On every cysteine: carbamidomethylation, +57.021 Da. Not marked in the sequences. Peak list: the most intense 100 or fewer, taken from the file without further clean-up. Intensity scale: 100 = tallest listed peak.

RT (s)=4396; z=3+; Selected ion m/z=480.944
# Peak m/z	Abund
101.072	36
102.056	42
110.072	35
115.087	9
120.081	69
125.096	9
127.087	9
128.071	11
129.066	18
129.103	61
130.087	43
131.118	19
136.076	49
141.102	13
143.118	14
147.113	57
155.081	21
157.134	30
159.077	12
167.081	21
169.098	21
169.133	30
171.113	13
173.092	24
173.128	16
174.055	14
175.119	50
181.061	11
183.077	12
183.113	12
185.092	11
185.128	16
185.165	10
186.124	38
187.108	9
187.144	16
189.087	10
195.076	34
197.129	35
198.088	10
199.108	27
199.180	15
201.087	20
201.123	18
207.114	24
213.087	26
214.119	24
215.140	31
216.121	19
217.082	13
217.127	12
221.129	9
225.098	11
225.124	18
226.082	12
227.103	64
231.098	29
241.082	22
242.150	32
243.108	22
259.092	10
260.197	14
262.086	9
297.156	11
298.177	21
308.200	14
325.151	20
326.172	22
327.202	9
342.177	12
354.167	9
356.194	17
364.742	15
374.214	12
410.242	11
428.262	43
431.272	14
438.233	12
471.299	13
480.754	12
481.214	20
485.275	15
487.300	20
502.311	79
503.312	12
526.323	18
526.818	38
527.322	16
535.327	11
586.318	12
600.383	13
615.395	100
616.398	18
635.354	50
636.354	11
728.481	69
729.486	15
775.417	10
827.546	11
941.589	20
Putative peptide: EELQNVIIAQRK, probability 99%
Theoretical neutral mass: 1439.8096 Da
Protein: Large ribosomal subunit protein eL36 (rpl-36, P49181)
Location: 90-101
Organism: Caenorhabditis elegans
Observed mass: 1439.810 Da
Order taken from the database: Q10-R11
Interpreted peaks: 615.395 (y5), 502.311 (y4), 728.481 (y6), 129.103 (y1-H2O), 147.113 (y1), 130.087 (y1-NH3), 102.056 (a1), 526.818 (y9-NH3++), 101.072 (immonium Q), 231.098 (a2), 241.082 (b2-H2O), 941.589 (y8), 616.398 (y5 isotope), 356.194 (internal-LQN), 527.322 (y9-NH3++ isotope), 729.486 (y6 isotope), 364.742 (y6++), 431.272 (y3), 308.200 (y5++), 471.299 (y8++), 503.312 (y4 isotope), 342.177 (internal-QNV), 535.327 (y9++), 827.546 (y7), 259.092 (b2), 354.167 (b3-H2O), 327.202 (internal-NVI)

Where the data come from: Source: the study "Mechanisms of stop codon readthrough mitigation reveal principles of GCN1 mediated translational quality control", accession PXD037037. The study's record names Caenorhabditis elegans and Homo sapiens. Digestion enzyme: trypsin. The peptide ions were fragmented by HCD; the mass spectrometer was Q Exactive HF.